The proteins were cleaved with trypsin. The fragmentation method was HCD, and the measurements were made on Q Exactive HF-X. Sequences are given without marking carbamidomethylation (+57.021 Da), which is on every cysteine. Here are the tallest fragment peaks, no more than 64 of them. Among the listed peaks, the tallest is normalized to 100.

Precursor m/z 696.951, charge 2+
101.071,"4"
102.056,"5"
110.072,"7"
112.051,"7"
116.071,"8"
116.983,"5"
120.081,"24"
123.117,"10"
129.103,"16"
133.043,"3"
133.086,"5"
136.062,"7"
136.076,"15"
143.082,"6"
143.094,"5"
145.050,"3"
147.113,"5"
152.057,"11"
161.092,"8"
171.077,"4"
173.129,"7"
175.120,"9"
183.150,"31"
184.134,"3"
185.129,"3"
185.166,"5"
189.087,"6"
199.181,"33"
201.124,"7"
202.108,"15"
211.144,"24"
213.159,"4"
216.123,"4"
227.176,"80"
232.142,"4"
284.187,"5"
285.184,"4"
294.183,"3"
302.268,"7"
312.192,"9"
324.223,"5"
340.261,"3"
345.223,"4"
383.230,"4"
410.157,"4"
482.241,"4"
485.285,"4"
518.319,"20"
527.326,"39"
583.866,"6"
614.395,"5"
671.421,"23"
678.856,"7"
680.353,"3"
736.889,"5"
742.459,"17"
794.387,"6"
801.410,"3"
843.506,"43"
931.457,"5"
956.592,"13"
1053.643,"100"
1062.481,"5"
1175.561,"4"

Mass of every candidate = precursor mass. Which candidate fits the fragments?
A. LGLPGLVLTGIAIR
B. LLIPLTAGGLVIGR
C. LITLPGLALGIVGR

B, which is LLIPLTAGGLVIGR. Matches among the b and y ions: 1 for A, 13 for B and 5 for C.

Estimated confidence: 99%
Peak annotations:
* 175.120 = y1
* 183.150 = int(IP-CO)
* 185.166 = int(LV-CO)
* 199.181 = a2
* 211.144 = int(IP)
* 213.159 = int(LV)
* 227.176 = b2
* 232.142 = y2
* 294.183 = int(PLT-H2O)
* 312.192 = int(PLT)
* 340.261 = b3
* 345.223 = y3
* 383.230 = int(PLTA)
* 518.319 = y11-H2O++
* 527.326 = y11++
* 583.866 = y12++
* 614.395 = y6
* 671.421 = y7
* 742.459 = y8
* 843.506 = y9
* 956.592 = y10
* 1053.643 = y11